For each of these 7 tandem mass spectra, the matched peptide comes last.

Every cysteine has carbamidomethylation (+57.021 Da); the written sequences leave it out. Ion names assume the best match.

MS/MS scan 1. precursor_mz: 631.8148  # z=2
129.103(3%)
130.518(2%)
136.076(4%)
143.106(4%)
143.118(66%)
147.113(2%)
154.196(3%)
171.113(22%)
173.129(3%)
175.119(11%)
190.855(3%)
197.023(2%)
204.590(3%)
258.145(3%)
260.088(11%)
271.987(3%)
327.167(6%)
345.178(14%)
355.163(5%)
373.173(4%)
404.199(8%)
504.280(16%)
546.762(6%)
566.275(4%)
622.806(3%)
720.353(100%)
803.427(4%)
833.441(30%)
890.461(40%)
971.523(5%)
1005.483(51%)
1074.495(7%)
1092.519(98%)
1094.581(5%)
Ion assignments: 175.12 = y1; 504.28 = y4; 720.35 = y6; 833.44 = y7; 890.46 = y8; 1005.48 = y9; 1092.52 = y10; 546.76 = y10^2; 171.11 = b2; 258.15 = b3; 373.17 = b4; 355.16 = b4-18; 143.12 = a2; 345.18 = a4; 622.81 = prec-18^2; 260.09 = internal SN(+0.98)G
Match: GISN(+0.98)GISESLER
Confidence: 99%
Alternative assignments: -
Mass error: +0.0 ppm
Source protein: Probable Ras GTPase-activating protein isoform X1 (LOC113494474, A0A7E5VK27)
Neutral mass: 1261.615 Da
Order taken from the database: G1-I2, S7-E8, S9-E11

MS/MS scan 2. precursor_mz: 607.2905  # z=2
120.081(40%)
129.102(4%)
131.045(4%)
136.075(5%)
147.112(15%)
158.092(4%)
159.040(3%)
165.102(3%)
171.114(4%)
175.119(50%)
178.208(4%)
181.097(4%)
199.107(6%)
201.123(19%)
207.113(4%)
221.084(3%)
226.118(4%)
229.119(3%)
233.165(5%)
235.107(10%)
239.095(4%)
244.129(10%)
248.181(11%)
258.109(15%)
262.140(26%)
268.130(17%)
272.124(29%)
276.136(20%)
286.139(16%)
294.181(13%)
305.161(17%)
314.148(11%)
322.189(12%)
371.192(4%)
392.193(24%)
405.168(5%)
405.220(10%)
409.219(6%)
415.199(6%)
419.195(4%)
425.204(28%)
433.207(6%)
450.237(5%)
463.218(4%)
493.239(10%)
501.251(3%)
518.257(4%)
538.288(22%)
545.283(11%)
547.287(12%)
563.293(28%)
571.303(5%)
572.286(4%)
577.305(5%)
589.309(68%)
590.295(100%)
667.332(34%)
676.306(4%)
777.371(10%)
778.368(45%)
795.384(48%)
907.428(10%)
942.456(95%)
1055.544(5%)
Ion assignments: 147.11 = y1; 262.14 = y2; 425.20 = y3; 538.29 = y4; 667.33 = y5; 795.38 = y6; 942.46 = y7; 1055.54 = y8; 159.04 = b1; 272.12 = b2; 419.20 = b3; 129.10 = y1-18; 777.37 = y6-18; 778.37 = y6-17; 463.22 = y7-17^2; 131.05 = a1; 244.13 = a2; 258.11 = internal QE; 276.14 = internal FQ; 371.19 = internal QEL; 120.08 = F immonium; 136.08 = Y immonium
Match: (+43.01)-DIFQELYDK
Confidence: 85%
Alternative assignments: none of these (prob. 15%)
Mass error: +0.1 ppm
Neutral mass: 1212.566 Da
Order taken from the database: none

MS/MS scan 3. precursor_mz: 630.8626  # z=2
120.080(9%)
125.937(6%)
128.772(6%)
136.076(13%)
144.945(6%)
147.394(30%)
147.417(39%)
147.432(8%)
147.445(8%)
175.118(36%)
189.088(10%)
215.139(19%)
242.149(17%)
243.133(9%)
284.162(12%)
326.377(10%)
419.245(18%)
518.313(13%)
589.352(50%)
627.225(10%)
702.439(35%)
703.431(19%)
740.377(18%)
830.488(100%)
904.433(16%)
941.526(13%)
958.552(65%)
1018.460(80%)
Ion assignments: 175.12 = y1; 419.25 = y3; 518.31 = y4; 589.35 = y5; 702.44 = y6; 830.49 = y7; 958.55 = y8; 189.09 = b2; 941.53 = y8-17; 284.16 = b3-18; 215.14 = internal TL; 242.15 = internal LQ
Match: STLQQLAVIMR with an M+1 precursor
Confidence: 99%
Alternative assignments: -
Source protein: Rotatin-like (LOC113507023, A0A7E5WXV5)
Neutral mass: 1259.711 Da (M+1 peak)
Order taken from the database: S1-T2, I9-M10

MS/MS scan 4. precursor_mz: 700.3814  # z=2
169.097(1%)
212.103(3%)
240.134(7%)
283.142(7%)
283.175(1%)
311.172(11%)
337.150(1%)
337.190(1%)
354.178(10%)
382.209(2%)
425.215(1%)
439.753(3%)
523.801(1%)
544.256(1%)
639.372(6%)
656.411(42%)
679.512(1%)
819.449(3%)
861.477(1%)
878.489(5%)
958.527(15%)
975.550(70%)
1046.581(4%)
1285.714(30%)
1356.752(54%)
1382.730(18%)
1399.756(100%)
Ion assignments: 639.37 = y6; 878.49 = y9; 439.75 = y9^2; 975.55 = y10; 1046.58 = y11; 523.80 = y11^2; 1285.71 = y14; 212.10 = b2; 283.14 = b3; 354.18 = b4; 425.22 = b5; 861.48 = y9-17; 958.53 = y10-17; 1399.76 = prec; 240.13 = internal PAA; 311.17 = internal PAAA; 337.19 = internal AAPP
Match: (+43.01)-APAAAPPAAPGGRPR
Confidence: 85%
Alternative assignments: none of these (prob. 15%)
Mass error: +0.2 ppm
Source protein: Protein DEK (LOC113494226, A0A7E5VIU7)
Neutral mass: 1398.748 Da
Order taken from the database: P7-A9, P10-R15

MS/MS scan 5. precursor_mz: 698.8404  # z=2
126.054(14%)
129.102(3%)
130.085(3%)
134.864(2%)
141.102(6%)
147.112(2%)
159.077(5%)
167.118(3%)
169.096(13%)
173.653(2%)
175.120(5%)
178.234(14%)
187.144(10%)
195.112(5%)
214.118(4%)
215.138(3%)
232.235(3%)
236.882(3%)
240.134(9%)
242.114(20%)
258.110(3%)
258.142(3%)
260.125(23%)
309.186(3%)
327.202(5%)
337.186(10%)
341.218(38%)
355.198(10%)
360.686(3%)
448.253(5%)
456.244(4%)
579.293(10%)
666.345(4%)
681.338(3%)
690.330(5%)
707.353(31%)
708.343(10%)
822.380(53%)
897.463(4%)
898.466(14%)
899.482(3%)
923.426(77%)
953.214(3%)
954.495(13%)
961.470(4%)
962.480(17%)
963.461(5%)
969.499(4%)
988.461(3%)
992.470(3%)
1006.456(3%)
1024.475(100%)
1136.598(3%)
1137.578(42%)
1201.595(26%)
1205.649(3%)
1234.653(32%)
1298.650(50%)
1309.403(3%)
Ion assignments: 175.12 = y1; 448.25 = y4; 579.29 = y5; 707.35 = y6; 822.38 = y7; 923.43 = y8; 1024.48 = y9; 159.08 = b2; 260.13 = b3; 690.33 = b7; 1006.46 = y9-18; 242.11 = b3-18; 355.20 = b4-18; 456.24 = b5-18; 187.14 = internal TL-28; 215.14 = internal TL
Match: TGTLTTN(+0.98)QMSVSR
Confidence: 95%
Alternative assignments: -
Mass error: -0.1 ppm
Neutral mass: 1395.666 Da
Order taken from the database: T1-G2, S10-S12

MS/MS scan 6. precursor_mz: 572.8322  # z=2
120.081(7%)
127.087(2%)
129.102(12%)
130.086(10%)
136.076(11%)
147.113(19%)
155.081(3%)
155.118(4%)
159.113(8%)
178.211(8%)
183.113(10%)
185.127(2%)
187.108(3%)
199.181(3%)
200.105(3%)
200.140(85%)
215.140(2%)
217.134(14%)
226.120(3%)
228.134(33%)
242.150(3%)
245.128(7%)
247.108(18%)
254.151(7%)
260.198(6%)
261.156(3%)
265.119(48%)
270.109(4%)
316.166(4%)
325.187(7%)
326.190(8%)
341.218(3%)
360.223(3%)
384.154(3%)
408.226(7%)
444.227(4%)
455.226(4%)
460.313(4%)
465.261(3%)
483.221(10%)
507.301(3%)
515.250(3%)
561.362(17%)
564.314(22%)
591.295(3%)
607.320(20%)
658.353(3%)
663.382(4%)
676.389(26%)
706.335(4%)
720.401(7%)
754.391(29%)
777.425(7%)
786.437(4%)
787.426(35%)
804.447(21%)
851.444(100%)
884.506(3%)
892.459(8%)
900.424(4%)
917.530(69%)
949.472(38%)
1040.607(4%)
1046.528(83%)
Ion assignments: 147.11 = y1; 260.20 = y2; 460.31 = y4; 561.36 = y5; 676.39 = y6; 804.45 = y7; 917.53 = y8; 228.13 = b2; 341.22 = b3; 129.10 = y1-18; 130.09 = y1-17; 786.44 = y7-18; 787.43 = y7-17; 507.30 = y9-17^2; 200.14 = a2; 564.31 = prec-17^2
Match: NIIQN(+0.98)TSLIK
Confidence: 99%
Alternative assignments: -
Mass error: -0.1 ppm
Source protein: Uncharacterized protein LOC113492452 isoform X1 (LOC113492452, A0A7E5VBN6)
Neutral mass: 1143.650 Da
Order taken from the database: N1-I2, S7-L8

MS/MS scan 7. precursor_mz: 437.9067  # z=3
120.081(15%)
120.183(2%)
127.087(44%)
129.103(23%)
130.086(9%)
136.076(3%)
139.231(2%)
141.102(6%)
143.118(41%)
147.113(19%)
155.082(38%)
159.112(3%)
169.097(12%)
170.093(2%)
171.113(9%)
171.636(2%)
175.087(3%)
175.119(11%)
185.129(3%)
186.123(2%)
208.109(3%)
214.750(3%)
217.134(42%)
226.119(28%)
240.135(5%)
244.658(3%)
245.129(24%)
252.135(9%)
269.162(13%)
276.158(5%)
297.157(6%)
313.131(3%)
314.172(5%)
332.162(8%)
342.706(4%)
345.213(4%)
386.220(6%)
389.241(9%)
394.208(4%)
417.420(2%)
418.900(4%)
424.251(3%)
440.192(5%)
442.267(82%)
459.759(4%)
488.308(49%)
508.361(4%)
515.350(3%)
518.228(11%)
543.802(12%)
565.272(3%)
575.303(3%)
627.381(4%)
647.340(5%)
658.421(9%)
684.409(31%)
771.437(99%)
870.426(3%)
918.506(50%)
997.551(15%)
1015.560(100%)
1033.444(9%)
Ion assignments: 147.11 = y1; 345.21 = y3; 442.27 = y4; 627.38 = y6; 684.41 = y7; 342.71 = y7^2; 771.44 = y8; 386.22 = y8^2; 918.51 = y9; 459.76 = y9^2; 1015.56 = y10; 543.80 = y11^2; 418.90 = y13^3; 155.08 = b2; 226.12 = b3; 297.16 = b4; 394.21 = b5; 129.10 = y1-18; 130.09 = y1-17; 424.25 = y4-18; 997.55 = y10-18; 208.11 = b3-18; 127.09 = a2; 269.16 = a4; 141.10 = internal PA-28; 169.10 = internal PA; 186.12 = internal GK; 217.13 = internal PF-28; 240.14 = internal PAA; 245.13 = internal PF; 332.16 = internal PFS; 120.08 = F immonium
Match: GPAAPFSGGKPPTK
Confidence: 99%
Alternative assignments: -
Mass error: -0.0 ppm
Source protein: ubiquitinyl hydrolase 1 (LOC113501340, A0A7E5WC24)
Neutral mass: 1310.698 Da
Order taken from the database: G9-K10, P12-T13

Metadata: Species in the dataset: Spodoptera frugiperda and Trichoplusia ni. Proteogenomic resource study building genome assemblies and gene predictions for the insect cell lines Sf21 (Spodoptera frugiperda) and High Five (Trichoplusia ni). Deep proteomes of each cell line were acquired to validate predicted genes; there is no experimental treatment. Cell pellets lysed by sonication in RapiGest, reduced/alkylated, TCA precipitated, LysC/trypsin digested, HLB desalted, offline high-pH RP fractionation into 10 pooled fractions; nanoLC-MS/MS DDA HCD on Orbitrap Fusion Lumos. Proteins were digested with trypsin. Where isotope peaks gave a fragment's charge, it was converted to its singly charged m/z.